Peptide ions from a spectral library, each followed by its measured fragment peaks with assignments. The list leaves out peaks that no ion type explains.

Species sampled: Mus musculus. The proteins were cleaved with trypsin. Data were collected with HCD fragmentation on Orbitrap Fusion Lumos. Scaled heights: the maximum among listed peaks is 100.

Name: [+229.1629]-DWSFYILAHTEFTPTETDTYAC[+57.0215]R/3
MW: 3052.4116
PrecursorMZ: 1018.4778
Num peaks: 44
120.081 9 F immonium
136.076 22 Y immonium
175.119 10 y1
209.103 7 internal-AH
230.170 18 cleaved tag
231.098 4 internal-TE
239.114 8 internal-HT
310.150 5 internal-AHT
318.122 5 y2-NH3
345.197 10 b1
368.156 4 internal-HTE
389.161 4 y3-NH3
531.276 6 b2
544.225 5 internal-PTETD
569.251 5 y4
600.300 5 b3-H2O
618.309 17 b3
670.298 44 y5
681.857 5 b9++
723.375 10 b10-H2O++
732.382 5 b10++
737.381 10 a4
747.367 5 b4-H2O
765.377 55 b4
785.324 6 y6
787.896 8 b11-H2O++
788.398 10 b11-H2O++ 13C
886.373 12 y7
900.445 19 a5
928.440 100 b5
1013.526 5 a6
1015.410 4 y8
1041.524 74 b6
1116.462 8 y9
1154.609 46 b7
1195.502 5 y10-H2O
1196.497 6 y10-NH3
1213.514 52 y10
1225.645 46 b8
1314.563 19 y11
1461.631 20 y12
1572.669 4 y13-H2O
1590.673 13 y13
1691.719 22 y14
How sure: almost certain, 99%

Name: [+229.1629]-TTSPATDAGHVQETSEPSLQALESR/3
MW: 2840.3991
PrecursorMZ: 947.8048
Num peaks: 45
167.093 8 internal-GH-CO
175.119 4 y1
195.088 4 internal-GH
230.170 8 cleaved tag
262.151 8 y2
266.125 3 internal-AGH
331.218 6 b1
432.265 6 b2
491.305 3 a3
519.298 16 b3
575.315 6 y5
575.789 5 b10-H2O++
584.794 33 b10++
634.328 11 b11++
659.393 3 a5
687.387 13 b5
698.357 10 b12++
703.374 5 y6
762.878 8 b13++
788.435 5 b6
816.458 3 y7
847.916 4 b15-H2O++
885.448 3 b7-H2O
903.462 40 b7
912.434 3 b16-H2O++
974.500 24 b8
982.532 3 y9-H2O
983.515 4 y9-NH3
1000.542 68 y9
1003.525 5 a9
1013.507 5 b9-H2O
1031.521 100 b9
1111.573 3 y10-H2O
1129.585 10 y10
1140.590 3 a10
1168.581 9 b10
1216.616 21 y11
1299.650 3 y12-H2O
1317.664 33 y12
1428.703 5 y13-H2O
1446.707 26 y13
1556.755 9 y14-H2O
1557.739 15 y14-NH3
1574.765 39 y14
1673.834 16 y15
How sure: almost certain, 99%